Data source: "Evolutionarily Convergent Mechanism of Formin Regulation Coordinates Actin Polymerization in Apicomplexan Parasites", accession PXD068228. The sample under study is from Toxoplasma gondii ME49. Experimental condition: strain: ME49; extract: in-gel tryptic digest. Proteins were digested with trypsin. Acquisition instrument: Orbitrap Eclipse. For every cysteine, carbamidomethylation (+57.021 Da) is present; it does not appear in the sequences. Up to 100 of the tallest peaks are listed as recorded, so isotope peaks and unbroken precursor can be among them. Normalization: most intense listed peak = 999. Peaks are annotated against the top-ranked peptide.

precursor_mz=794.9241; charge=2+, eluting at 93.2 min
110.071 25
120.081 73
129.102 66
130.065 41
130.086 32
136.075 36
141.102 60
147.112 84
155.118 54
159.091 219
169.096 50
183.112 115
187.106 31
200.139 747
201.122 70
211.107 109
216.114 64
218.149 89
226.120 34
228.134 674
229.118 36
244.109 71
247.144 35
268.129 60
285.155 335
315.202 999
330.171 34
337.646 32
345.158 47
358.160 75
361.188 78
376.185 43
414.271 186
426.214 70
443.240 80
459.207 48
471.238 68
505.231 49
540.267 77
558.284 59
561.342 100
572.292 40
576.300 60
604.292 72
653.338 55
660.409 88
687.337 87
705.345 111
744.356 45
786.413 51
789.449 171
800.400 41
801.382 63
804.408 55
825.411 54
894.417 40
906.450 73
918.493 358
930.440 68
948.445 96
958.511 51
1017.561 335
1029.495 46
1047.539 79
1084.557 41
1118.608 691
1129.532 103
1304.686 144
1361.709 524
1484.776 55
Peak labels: 147.11 [y1+], 218.15 [y2+], 315.20 [y3+], 414.27 [y4+], 561.34 [y5+], 660.41 [y6+], 789.45 [y7+], 918.49 [y8+], 1017.56 [y9+], 1118.61 [y10+], 1304.69 [y11+], 1361.71 [y12+], 228.13 [b2+], 285.16 [b3+], 471.24 [b4+], 800.40 [b7+], 129.10 [y1-H2O+], 130.09 [y1-NH3+], 201.12 [y2-NH3+], 211.11 [b2-NH3+], 268.13 [b3-NH3+], 653.34 [b6-H2O+], 200.14 [a2+], 443.24 [a4+], 786.41 [precursor-NH3++], 141.10 [int PA-CO], 169.10 [int PA], 216.11 [int GW-CO], 229.12 [int VE], 244.11 [int GW], 247.14 [int VF], 345.16 [int GWT], 358.16 [int VEE], 376.19 [int EVF], 459.21 [int TVEE], 505.23 [int EEVF], 120.08 [immonium F], 159.09 [immonium W]
Ranking:
* NLGWTVEEVFVPAK (0.99)
PTMs: none | Precursor error: +2.5 ppm | Matched intensity: 78% | Backbone bonds with an ion: 12 of 13 | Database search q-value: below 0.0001 | Protein match: Eukaryotic translation initiation factor 3 subunit K (TGME49_262040, A0A125YTI0) | Taxon: Toxoplasma gondii | Stretches of unproven order: N1-L2